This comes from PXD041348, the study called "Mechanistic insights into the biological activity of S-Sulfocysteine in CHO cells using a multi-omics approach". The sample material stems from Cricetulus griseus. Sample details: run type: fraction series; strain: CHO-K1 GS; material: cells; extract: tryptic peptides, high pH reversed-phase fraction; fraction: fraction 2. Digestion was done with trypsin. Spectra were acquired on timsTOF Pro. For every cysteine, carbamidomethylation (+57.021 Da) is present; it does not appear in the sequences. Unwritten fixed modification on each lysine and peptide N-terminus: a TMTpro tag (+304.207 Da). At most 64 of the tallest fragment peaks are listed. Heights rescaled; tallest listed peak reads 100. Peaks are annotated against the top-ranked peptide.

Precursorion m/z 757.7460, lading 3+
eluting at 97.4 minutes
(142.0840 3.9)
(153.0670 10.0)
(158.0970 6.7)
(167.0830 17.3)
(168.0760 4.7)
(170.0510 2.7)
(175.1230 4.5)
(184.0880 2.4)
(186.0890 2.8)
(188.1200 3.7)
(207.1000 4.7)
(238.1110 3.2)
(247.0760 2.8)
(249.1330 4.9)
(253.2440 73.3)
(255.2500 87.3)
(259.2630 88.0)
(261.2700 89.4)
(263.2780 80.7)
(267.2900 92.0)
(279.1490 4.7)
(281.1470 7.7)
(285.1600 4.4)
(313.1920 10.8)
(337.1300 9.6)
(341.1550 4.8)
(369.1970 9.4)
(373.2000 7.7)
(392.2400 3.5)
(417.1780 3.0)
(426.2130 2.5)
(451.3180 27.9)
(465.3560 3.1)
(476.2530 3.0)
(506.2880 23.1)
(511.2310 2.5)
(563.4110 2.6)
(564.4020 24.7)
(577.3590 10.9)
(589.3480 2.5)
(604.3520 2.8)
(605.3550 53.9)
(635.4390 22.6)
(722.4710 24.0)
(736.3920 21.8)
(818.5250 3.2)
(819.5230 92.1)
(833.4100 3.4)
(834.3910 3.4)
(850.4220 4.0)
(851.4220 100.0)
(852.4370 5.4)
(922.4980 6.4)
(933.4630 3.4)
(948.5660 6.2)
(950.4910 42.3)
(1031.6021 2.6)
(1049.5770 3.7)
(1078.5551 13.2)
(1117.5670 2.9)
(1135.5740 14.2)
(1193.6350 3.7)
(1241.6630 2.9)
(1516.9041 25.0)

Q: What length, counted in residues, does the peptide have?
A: The peptide has 16 residues.

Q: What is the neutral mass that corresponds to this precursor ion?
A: 2270.216 Da; that is (m/z − 1.00728) times 3.

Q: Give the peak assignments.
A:
247.08 → int(MD)
451.32 → y(1)
506.29 → b(2)
564.40 → y(2)
577.36 → a(3)
605.36 → b(3)
635.44 → y(3)
722.47 → y(4)
736.39 → b(4)
819.52 → y(5)
833.41 → b(5)-18
834.39 → b(5)-17
851.42 → b(5)
922.50 → a(6)
933.46 → b(6)-17
948.57 → y(6)
950.49 → b(6)
1031.60 → y(7)-18
1078.56 → b(7)
1117.57 → b(8)-18
1135.57 → b(8)

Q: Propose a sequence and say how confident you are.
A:
  SNVMDVQGSTEPSAIK (confidence 99%)